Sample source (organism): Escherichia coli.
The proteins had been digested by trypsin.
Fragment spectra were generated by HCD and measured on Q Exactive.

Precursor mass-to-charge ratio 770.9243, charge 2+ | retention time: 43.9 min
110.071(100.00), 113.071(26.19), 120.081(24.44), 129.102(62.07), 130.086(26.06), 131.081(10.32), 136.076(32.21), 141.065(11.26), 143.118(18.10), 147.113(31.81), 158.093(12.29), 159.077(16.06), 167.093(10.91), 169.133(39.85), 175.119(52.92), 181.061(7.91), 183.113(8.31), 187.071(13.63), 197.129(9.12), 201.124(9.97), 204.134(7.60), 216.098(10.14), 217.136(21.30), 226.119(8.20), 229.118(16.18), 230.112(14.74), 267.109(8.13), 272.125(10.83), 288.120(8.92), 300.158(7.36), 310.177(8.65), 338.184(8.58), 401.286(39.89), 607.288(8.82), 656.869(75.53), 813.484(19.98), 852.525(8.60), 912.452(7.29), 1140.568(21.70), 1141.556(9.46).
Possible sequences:
#1 IDASQGRPSIDLLR 0.90
Formula: C65H113N21O22
Calculated mass: 1539.8369 Da
Cleavages seen: 6 of 13
Protein: Penicillin-binding protein activator LpoA (lpoA, P45464)
Organism: Escherichia coli
Precursor neutral mass: 1539.834 Da
Fragment matches:
  158.093 y1-NH3+
  175.119 y1+
  201.124 a2+
  229.118 b2+
  300.158 b3+
  401.286 y3+
  656.869 y12++
  813.484 y7+
  912.452 b9+
  1140.568 b11+